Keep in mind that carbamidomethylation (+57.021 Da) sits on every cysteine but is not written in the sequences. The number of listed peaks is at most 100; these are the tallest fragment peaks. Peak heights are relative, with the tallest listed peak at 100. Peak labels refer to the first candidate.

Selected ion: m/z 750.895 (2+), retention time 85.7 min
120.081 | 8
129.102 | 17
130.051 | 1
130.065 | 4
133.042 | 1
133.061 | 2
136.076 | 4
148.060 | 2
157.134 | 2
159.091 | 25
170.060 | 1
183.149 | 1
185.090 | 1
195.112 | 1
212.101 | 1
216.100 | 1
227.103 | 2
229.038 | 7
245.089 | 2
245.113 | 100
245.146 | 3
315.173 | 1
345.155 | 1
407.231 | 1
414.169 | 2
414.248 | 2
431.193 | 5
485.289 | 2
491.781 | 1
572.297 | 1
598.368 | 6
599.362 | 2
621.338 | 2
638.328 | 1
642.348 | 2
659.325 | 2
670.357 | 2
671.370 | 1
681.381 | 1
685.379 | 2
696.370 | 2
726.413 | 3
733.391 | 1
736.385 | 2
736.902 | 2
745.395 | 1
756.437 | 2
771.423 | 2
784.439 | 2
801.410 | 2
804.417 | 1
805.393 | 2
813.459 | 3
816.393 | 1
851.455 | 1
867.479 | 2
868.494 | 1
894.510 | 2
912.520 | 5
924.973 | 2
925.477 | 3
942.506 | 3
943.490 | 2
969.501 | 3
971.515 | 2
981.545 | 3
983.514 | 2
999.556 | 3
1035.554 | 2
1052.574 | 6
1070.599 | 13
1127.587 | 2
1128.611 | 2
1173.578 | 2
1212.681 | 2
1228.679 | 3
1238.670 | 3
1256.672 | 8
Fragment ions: y(1)+ (148.060), y(2)+ (245.113), y(3)+ (431.193), b(3)+ (414.248), b(4)+ (485.289), b(5)+ (598.368), b(7)+ (813.459), b(7)++ (407.231), b(8)+ (912.520), b(9)+ (999.556), b(10)+ (1070.599), b(11)+ (1256.672), y(1)-H2O+ (130.051), y(2)-H2O+ (227.103), b(8)-H2O+ (894.510), b(9)-H2O+ (981.545), b(10)-H2O+ (1052.574), b(11)-H2O+ (1238.670), a(11)+ (1228.679), int(SAW) (345.155), imm. W (159.091)
Assignment: KWVAIQSVSAWPE
Confidence: confident
PTMs: none; Molecular formula: C71H105N17O19; Explained intensity: 60%; Backbone bonds with an ion: 9 of 12; Organism: Homo sapiens; Residues whose order the peaks leave open: K1-V3, Q6-S7

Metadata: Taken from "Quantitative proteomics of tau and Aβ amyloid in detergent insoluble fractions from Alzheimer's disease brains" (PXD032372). Biological source: Homo sapiens. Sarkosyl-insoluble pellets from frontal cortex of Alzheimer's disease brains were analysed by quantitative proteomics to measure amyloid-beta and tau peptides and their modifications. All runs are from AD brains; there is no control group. Sample details: material: frontal cortex; clinical group: Alzheimer's disease. Protein cleavage by Lys-N. Spectra were recorded on Orbitrap Eclipse using HCD fragmentation.